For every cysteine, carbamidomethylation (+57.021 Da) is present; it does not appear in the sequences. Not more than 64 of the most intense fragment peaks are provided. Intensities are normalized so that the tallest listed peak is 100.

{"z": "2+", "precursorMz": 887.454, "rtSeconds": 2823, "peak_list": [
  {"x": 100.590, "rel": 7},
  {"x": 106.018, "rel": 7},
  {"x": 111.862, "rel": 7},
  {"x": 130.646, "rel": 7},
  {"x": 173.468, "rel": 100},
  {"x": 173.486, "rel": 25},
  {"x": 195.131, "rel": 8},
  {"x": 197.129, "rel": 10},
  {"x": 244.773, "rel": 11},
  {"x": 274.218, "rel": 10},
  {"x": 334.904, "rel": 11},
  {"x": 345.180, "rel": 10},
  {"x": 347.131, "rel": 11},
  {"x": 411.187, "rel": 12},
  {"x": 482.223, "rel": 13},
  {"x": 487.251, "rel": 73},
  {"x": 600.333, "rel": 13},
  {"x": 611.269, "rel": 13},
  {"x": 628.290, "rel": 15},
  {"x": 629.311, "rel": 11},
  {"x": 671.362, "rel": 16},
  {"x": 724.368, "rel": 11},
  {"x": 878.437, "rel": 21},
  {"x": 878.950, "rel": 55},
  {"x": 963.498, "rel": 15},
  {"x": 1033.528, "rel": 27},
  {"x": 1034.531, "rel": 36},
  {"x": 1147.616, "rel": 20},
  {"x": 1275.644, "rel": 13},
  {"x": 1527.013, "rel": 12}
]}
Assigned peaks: {"y4+": 487.251, "y5+ +L": 600.333, "y6+ +A": 671.362, "y9+ +AYQ": 1033.528, "y11+ +EI": 1275.644, "b6+": 628.290, "b4-NH3+": 411.187, "b5-NH3+": 482.223, "b6-NH3+": 611.269, "p-H2O++": 878.437, "p-NH3++": 878.950}
Peptide call: QLDAAEIAYQALPNEK (90%)
Mods: none | Chemical formula: C78H124N20O27 | Calculated mass: 1772.8945 Da | Share of listed intensity explained: 45% | Bond coverage: 6 of 15 | Protein match: ATP-dependent 6-phosphofructokinase (pfk1, B6JW37) | Location: 114-129 | Protein's organism: Schizosaccharomyces japonicus | Residues the ladder does not order: Q1-A5, A8-Q10, P13-K16

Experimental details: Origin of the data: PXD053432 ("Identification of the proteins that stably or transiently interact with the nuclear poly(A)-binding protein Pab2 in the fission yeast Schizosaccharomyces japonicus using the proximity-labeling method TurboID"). Source species: Schizosaccharomyces japonicus. Cells lysed in RIPA buffer; biotinylated proteins captured on streptavidin beads, trypsin-digested, desalted on SOLAµ plates; label-free nanoLC-MS/MS (Easy-nLC 1200, 60-min C18 gradient) on Orbitrap Fusion; MaxQuant search. Sample details: material: vegetative cells; genotype: Pab2-TurboID fusion; treatment: bait: Pab2-TurboID proximity labeling; extract: streptavidin enrichment of biotinylated proteins. Cleavage enzyme: trypsin. Mass spectrometer Orbitrap Fusion, fragmentation HCD.